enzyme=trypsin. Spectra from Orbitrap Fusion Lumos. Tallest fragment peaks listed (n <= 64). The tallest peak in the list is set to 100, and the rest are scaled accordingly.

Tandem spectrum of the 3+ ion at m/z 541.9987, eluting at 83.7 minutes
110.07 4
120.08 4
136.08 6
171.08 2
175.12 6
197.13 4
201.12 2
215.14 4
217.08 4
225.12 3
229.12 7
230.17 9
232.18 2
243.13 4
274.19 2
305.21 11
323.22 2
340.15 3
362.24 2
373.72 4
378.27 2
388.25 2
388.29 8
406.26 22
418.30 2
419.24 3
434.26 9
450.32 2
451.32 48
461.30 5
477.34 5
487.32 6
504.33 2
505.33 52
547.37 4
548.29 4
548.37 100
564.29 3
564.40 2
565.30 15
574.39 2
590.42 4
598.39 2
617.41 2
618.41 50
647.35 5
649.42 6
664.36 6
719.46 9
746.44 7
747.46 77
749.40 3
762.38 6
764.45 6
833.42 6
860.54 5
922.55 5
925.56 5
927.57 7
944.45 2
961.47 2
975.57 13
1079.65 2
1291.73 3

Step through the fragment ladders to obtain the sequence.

For the precursor at m/z 541.9987 in charge state 3+, the neutral mass is 1622.974 Da.

For the y series, read from the C-terminus and start from water plus a proton (19.018):
y1 451.32: +432.30 = K(+304.21)
y2 548.37: +97.05 = P
y3 649.42: +101.05 = T
y4 764.45: +115.03 = D
The last y ion falls 859.53 short of MH+, which corresponds to a gap of unknown composition

b series | from N-terminus | start H+ (1.007):
b1 406.26: +405.25 = T with the terminal +304.21
b2 505.33: +99.07 = V
b3 618.41: +113.08 = L/I
b4 747.46: +129.05 = E
b5 860.54: +113.08 = L/I
b6 975.57: +115.03 = D
MH+ less water exceeds the last b ion by 630.40, corresponding to a gap of unknown composition

(+304.21)-TVLEIDTPK(+304.21) is the matched peptide, and its calculated mass is 1622.974 Da. The masses do not tell L from I, so that choice is not read from the ladders.

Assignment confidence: near certain
Assigned peaks:
201.12: int. ID-CO
215.14: int. LE-CO
217.08: int. DT
225.12: int. LE-H2O
229.12: int. ID
243.13: int. LE
305.21: tag ion
373.72: y4-H2O++
378.27: a1
406.26: b1
451.32: y1
477.34: a2
487.32: b2-H2O
505.33: b2
548.37: y2
590.42: a3
618.41: b3
649.42: y3
719.46: a4
746.44: y4-H2O
747.46: b4
764.45: y4
860.54: b5
975.57: b6